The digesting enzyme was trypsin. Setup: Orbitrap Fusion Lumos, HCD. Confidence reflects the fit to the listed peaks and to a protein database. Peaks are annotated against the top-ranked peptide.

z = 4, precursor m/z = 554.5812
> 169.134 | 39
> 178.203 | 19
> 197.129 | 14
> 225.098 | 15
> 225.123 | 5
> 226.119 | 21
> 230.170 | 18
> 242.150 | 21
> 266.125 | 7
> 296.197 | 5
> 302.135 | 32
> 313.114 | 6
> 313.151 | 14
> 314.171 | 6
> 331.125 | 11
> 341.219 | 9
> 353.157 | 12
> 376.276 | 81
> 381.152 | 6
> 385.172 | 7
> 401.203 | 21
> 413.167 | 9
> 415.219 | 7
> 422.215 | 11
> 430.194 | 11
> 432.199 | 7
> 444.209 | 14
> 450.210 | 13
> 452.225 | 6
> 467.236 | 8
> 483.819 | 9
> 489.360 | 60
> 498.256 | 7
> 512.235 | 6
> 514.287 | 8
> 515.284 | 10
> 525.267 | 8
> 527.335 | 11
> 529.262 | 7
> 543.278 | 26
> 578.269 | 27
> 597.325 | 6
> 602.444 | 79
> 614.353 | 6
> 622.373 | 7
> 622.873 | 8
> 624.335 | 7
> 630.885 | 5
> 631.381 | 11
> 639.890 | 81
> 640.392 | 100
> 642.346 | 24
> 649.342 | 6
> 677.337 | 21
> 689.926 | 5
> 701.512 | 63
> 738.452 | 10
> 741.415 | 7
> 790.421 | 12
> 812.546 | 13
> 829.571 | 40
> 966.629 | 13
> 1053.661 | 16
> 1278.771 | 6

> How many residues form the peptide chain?
Number of residues: 18.

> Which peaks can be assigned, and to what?
376.276	y1 +K[+229.1629]
489.360	y2 +I
602.444	y3 +L
701.512	y4 +V
829.571	y5 +Q
966.629	y6 +H
483.819	y6++
1053.661	y7 +S
527.335	y7++
1278.771	y9 +PQ
639.890	y9++
242.150	b2 +LQ
444.209	b4 +SD
543.278	b5 +V
642.346	b6 +V
741.415	b7 +V
812.546	y5-NH3
630.885	y9-H2O++
631.381	y9-NH3++
225.123	b2-NH3
525.267	b5-H2O
624.335	b6-H2O
515.284	a5
614.353	a6
169.134	int VP-CO
197.129	int VP
225.098	int SH
226.119	int PQ
266.125	int HQ
296.197	int VVP
302.135	int SDV
313.114	int QSD-H2O
313.151	int PQS
314.171	int DVV
331.125	int QSD
341.219	int QVL
353.157	int QSH
401.203	int SDVV
430.194	int QSDV
450.210	int PQSH
452.225	int SHQV
578.269	int PQSHQ
677.337	int PQSHQV
230.170	whole tag
640.392	y9++ M+1

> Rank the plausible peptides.
- LQSDVVVPVPQSHQVLIK[+229.1629] (99%)

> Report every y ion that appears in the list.
y1, y2, y3, y4, y5, y6, y7 and y9.

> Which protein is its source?
Quinone oxidoreductase (Cryz, P47199), residues 24 to 41.

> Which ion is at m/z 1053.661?
For m/z 1053.661, the assignment is y7: the last 7 residues (SHQVLIK), charge 1+.